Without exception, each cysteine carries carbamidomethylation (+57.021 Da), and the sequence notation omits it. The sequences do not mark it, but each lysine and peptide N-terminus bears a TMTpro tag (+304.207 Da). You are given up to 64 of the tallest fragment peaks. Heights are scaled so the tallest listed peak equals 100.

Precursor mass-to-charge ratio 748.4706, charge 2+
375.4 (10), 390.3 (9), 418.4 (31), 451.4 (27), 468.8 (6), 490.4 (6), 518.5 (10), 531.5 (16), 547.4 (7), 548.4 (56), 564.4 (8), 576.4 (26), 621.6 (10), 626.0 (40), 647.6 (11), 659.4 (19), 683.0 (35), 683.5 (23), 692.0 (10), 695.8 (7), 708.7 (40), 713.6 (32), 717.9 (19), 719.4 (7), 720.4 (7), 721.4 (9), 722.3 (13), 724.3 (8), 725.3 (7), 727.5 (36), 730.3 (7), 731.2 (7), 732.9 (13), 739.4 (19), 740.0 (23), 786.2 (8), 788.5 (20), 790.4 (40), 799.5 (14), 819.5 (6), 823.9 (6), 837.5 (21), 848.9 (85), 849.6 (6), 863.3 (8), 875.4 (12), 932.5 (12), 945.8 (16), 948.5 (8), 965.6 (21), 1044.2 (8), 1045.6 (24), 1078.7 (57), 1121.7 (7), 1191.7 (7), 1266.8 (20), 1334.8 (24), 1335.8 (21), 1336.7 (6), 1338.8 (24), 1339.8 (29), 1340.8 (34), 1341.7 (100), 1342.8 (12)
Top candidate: ILQESGLK
Estimated probability: 0.50
Other candidates: LIQESGLK [0.50]
Mass alone cannot separate the I and L versions.
Observed mass: 1494.927 Da
Ion assignments, taking the likeliest candidate: 390.3 -> a1, 418.4 -> b1, 451.4 -> y1, 531.5 -> b2, 547.4 -> y2-NH3, 564.4 -> y2, 659.4 -> b3, 708.7 -> y4, 739.4 -> precursor-H2O(2+), 788.5 -> b4, 819.5 -> y5-H2O, 837.5 -> y5, 875.4 -> b5, 932.5 -> b6, 948.5 -> y6-NH3, 965.6 -> y6, 1045.6 -> b7, 1078.7 -> y7

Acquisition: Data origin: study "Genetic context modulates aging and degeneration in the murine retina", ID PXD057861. Sample: Mus musculus. Conditions of this sample: material: retina; mixed conditions: nine mouse strains at 4, 12 and 18 months, both sexes, plus pooled carrier channel. The protease used was trypsin. Instrument used: Orbitrap Eclipse. Fragmentation used: CID. MS2 resolution: low (0.5 m/z tolerance).